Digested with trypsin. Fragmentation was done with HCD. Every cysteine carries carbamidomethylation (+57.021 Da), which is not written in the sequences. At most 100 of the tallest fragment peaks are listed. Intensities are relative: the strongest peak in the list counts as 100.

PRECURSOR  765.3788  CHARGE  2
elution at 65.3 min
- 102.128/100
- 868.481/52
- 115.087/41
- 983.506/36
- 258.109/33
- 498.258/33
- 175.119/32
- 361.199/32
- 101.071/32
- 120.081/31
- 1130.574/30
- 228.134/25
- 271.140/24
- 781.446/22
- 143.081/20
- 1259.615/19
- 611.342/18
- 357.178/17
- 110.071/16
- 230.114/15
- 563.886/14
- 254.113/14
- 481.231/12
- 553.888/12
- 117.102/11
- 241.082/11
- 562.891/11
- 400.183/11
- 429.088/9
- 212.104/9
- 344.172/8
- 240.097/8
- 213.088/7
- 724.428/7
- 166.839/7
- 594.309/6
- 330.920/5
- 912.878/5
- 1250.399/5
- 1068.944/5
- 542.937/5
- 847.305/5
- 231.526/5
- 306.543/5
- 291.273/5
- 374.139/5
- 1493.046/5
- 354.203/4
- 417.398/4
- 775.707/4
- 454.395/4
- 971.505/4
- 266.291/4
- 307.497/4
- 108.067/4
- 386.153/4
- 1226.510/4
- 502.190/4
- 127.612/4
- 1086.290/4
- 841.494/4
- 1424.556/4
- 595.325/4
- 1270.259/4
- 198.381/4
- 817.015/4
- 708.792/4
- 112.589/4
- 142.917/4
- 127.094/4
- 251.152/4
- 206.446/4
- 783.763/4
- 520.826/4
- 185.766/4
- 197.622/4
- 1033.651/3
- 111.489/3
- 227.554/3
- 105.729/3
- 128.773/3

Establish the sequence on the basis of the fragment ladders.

The precursor's neutral mass is 1528.743 Da, given m/z 765.3788 and charge 2+.

From a start of water plus a proton (19.018), the y ions read from the C-terminal end:
y1 175.119: +156.101 = R
y2 361.199: +186.080 = W
y3 498.258: +137.059 = H
y4 611.342: +113.084 = L/I
y5 724.428: +113.086 = L/I
y6 781.446: +57.018 = G
y7 868.481: +87.035 = S
y8 983.506: +115.025 = D
y9 1130.574: +147.068 = F
y10 1259.615: +129.041 = E
Going from the last y ion to the whole peptide (MH+): 270.14 = a gap, perhaps N + R

The b ions, taken from the N-terminus, build up from a proton (1.007):
b ion 143.081: +142.074 = a gap consistent with A + A
b ion 271.140: +128.059 = Q
b ion 400.183: +129.043 = E

Reading, N- to C-terminus: <gap 142.074>QEFDSGLLHWR (unresolved stretches are given as masses). L = Leu or Ile.

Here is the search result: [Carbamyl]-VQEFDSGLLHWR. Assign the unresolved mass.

142.074: [Carbamyl]-V, 142.074 by calculation
Peptide mass: 1528.742 Da (calculated).

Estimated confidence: secure
Explained peaks:
ion	m/z
imm. Q	101.071
imm. H	110.071
a1+	115.087
imm. F	120.081
b1+	143.081
y1+	175.119
int(QE-CO)	230.114
int(QE-H2O)	240.097
int(LH)	251.152
b2-NH3+	254.113
int(QE)	258.109
b2+	271.140
y2-NH3+	344.172
y2+	361.199
b3+	400.183
y3-NH3+	481.231
y3+	498.258
y4-NH3+	594.309
y4+	611.342
y5+	724.428
y6+	781.446
y7+	868.481
y8+	983.506
y9+	1130.574
y10+	1259.615